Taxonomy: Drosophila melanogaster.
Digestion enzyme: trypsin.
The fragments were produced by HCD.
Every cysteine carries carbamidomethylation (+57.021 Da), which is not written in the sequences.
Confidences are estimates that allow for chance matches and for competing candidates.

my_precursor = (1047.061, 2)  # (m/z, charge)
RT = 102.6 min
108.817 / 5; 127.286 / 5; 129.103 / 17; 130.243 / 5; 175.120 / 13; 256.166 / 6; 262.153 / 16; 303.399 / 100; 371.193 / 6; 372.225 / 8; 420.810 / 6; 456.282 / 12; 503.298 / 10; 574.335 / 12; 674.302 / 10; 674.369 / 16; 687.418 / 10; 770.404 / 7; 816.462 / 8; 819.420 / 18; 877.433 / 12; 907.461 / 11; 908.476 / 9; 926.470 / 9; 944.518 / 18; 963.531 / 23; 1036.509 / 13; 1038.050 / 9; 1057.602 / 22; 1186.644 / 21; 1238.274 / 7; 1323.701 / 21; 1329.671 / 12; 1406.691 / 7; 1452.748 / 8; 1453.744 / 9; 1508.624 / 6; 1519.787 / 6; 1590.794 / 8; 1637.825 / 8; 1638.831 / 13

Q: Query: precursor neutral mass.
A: 2092.107 Da; that is (m/z − 1.00728) times 2.

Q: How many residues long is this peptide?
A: Its length is 18 residues.

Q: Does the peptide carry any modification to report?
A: The answer is no.

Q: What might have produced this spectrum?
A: IKVDGQEHELQELAQISR [0.98]

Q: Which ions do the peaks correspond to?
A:
y1	175.12
y2	262.15
y4	503.30
y5	574.34
y6	687.42
y7	816.46
y8	944.52
y9	1057.60
y10	1186.64
y11	1323.70
y12	1452.75
y14	1637.83
y14++	819.42
y16++	926.47
b4	456.28
b7	770.40
b8	907.46
b9	1036.51
b12	1406.69
b13	1519.79
b14	1590.79
precursor-H2O++	1038.05
int. ELQ	371.19
y12 M+1	1453.74
y14 M+1	1638.83

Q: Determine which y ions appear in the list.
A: y1, y2, y4, y5, y6, y7, y8, y9, y10, y11, y12, y14 and y16.

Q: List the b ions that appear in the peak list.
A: b4, b7, b8, b9, b12, b13 and b14.

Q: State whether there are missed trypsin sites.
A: 1 left uncut: after K2.

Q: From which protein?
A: Ribosome-recycling factor, mitochondrial (mRRF1, Q8T0M6), residues 113 to 130.